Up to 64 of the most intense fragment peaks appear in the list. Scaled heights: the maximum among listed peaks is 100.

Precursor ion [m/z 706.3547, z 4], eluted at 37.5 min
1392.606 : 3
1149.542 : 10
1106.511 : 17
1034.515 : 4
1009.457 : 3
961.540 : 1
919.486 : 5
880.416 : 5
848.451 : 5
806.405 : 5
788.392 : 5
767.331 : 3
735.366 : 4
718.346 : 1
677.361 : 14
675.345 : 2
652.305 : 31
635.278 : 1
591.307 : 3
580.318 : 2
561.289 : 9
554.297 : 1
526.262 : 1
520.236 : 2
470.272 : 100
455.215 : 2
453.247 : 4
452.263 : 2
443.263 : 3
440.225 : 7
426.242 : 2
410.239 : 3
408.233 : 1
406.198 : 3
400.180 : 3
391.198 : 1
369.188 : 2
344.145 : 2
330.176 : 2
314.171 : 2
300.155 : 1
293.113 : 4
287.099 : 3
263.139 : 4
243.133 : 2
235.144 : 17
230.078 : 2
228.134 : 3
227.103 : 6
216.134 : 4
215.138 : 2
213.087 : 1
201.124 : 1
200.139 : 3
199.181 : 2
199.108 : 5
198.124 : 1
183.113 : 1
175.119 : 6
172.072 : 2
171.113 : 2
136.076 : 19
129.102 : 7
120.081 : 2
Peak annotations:
mz,ion
175.12,y1 +R
470.27,y4 +PPT
561.29,y10^2
675.35,y12^2 +LD
788.39,y14^2 +PE
216.13,b2 +SK
330.18,b3 +N
443.26,b4 +I
735.37,b6 +YE
848.45,b7 +L
961.54,b8 +L
452.26,y4-H2O
453.25,y4-NH3
198.12,b2-H2O
199.11,b2-NH3
718.35,b6-NH3
171.11,internal LG
172.07,internal GN
200.14,internal NI-CO
213.09,internal DP
215.14,internal EL-CO
227.10,internal PE
228.13,internal NI
230.08,internal ND
243.13,internal EL
287.10,internal GND
293.11,internal YE
369.19,internal PDR
391.20,internal NIY
400.18,internal LGND
406.20,internal IYE
440.23,internal DRPA
455.22,internal DPEL
520.24,internal NIYE
652.31,internal PDRPAD
136.08,Y immonium
Best hit: SKNIYELLGNDPELDPDRPADPPTR [90%]
Modifications: none; Intensity explained: 67%; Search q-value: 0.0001; Measured neutral mass: 2821.390 Da

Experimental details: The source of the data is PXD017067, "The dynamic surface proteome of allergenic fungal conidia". Conditions of this sample: organism: Alternaria alternata; material: resting conidia. Enzymatic digestion was performed using trypsin. Mass spectrometer: Q Exactive.